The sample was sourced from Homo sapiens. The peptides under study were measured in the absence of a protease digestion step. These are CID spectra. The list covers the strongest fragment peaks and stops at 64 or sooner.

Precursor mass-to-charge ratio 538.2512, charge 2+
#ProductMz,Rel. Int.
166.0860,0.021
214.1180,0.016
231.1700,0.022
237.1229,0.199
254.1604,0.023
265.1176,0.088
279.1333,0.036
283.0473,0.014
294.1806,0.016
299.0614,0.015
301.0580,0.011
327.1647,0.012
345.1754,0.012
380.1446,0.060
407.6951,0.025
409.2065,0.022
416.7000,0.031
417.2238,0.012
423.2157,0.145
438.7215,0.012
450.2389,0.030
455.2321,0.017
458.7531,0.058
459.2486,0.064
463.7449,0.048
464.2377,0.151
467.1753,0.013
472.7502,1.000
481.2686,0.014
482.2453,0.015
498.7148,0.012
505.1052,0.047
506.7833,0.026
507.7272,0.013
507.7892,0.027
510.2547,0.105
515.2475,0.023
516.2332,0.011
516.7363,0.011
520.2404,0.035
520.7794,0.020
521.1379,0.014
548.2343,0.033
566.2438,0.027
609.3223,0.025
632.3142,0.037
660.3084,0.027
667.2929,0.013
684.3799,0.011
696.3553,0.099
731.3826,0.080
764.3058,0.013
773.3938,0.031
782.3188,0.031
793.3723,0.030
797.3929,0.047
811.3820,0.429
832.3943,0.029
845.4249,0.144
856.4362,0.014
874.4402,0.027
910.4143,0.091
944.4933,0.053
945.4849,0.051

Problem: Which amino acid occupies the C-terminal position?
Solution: F, that is, phenylalanine.

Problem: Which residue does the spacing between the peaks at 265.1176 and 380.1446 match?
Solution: A difference of 115.0270 is observed; it matches aspartate (D), residue mass 115.0269.

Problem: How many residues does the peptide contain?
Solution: Peptide length = 9 residues.

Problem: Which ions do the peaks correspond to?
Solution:
166.0860: y1
237.1229: a2
265.1176: b2
294.1806: y2
327.1647: internal TDK-H2O
345.1754: internal TDK
380.1446: b3
409.2065: y3
467.1753: b4
510.2547: y4
548.2343: b5-H2O
566.2438: b5
609.3223: y5
667.2929: b6
696.3553: y6
764.3058: b7-H2O
782.3188: b7
793.3723: y7-H2O
811.3820: y7
910.4143: b8

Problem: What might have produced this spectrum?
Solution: TYDSVTDKF, probability 99%
Probably co-isolated: RPYSQVNVL [z=2] - y2 231.1700, b2 254.1604, b3 417.2238, b5 632.3142, b6 731.3826, b7 845.4249, b8 944.4933